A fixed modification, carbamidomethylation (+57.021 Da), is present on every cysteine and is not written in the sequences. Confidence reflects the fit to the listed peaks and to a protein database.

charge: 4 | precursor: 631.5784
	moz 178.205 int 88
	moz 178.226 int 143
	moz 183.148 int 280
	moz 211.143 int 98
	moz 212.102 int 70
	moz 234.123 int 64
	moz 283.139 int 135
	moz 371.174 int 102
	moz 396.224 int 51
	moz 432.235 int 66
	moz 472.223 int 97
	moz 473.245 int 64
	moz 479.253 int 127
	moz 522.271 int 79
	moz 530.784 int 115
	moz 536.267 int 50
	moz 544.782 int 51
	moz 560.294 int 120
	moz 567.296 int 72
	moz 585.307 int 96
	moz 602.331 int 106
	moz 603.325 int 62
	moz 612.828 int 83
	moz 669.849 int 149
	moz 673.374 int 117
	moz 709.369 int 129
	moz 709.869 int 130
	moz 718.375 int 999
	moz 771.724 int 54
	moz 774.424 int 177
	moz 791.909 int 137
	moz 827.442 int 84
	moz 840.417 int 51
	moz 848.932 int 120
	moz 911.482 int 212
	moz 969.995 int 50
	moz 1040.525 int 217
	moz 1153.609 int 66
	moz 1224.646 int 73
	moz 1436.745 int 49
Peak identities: 718.375 = y_12^2+, 183.148 = a_2, 1040.525 = y_8, 911.482 = y_7, 774.424 = y_6, 669.849 = y_11^2+, 791.909 = y_13^2+, 283.139 = internal PNA, 709.869 = y_12-NH3^2+, 709.369 = y_12-H2O^2+, 479.253 = y_12^3+, 560.294 = y_4, 848.932 = y_14^2+, 673.374 = y_5, 371.174 = b_3, 211.143 = b_2, 472.223 = b_4, 585.307 = b_5, 827.442 = b_6, 612.828 = y_10^2+, 1224.646 = y_10, 567.296 = b_5-H2O, 212.102 = internal PN, 1153.609 = y_9, 432.235 = y_3, 771.724 = y_18^3+, 544.782 = b_8^2+, 840.417 = y_14-NH3^2+, 396.224 = internal PNAI, 969.995 = y_15^2+, 536.267 = b_8-NH3^2+
Shortlist:
1. PICTLK(gg)NFPNAIEHTLQWAR (confident)
Mods: a diglycine remnant of ubiquitin on K6 | Elemental formula: C113H175N33O31S | Theoretical neutral mass: 2522.2852 Da | Mass error: -0.3 ppm | Matched intensity: 85% | Cleavages seen: 16 of 19 | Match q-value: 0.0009 | Species: Homo sapiens | Order not fixed by the main ion series: P1-I2, W18-R20

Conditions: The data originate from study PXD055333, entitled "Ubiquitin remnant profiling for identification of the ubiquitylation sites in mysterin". Sample organism: Homo sapiens. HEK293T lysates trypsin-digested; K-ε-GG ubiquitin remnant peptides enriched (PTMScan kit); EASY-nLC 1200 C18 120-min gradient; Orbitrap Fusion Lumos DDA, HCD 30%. Experimental condition: strain: HEK293T; material: cells; extract: K-ε-GG ubiquitin remnant peptide enrichment. Enzymatic digestion was performed using trypsin. Peptides were fragmented with HCD and the spectra were recorded on Orbitrap Fusion Lumos.